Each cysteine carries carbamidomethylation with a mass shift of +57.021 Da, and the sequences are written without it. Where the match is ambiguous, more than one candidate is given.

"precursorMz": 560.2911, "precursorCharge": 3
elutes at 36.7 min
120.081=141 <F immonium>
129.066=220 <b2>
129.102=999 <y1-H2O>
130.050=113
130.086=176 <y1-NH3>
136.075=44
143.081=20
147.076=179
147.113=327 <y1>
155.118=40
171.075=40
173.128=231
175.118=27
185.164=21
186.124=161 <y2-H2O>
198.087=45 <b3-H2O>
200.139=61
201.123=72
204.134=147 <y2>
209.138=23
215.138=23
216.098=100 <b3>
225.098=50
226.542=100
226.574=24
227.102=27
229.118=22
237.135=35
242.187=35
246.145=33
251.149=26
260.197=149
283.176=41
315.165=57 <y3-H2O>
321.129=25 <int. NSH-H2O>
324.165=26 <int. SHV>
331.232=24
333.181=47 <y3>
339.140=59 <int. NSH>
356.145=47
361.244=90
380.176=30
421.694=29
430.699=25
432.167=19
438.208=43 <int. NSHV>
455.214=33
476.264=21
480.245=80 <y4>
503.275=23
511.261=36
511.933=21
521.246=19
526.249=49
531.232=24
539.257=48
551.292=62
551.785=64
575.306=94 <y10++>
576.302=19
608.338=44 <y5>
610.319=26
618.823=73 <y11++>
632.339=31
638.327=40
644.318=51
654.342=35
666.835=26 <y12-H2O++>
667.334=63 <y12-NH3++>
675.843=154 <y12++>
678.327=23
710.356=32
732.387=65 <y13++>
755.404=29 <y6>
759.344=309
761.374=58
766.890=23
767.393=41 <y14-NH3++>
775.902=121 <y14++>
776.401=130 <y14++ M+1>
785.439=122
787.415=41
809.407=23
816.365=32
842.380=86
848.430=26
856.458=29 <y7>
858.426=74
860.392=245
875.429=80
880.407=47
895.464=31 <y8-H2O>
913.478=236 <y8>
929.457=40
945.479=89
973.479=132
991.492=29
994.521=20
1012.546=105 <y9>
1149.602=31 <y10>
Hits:
#1 GASINSHVGTFKFEGK | 99%
Modified residues: none | Error: +2.4 ppm | Explained intensity: 51% | Bond coverage: 14 of 15 | Source protein: Elongation factor G (Ferpe_0029, H9U9J8) | Residues: 49-64 | Protein's organism: Fervidobacterium pennivorans | Precursor neutral mass: 1677.851 Da

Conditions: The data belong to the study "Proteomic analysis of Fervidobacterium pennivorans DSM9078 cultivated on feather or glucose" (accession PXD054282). The sample analysed here came from Fervidobacterium pennivorans DSM 9078. The sample: strain: DSM 9078; genome: CP003260. Cleaved with trypsin. The measurements were made on Orbitrap Exploris 480.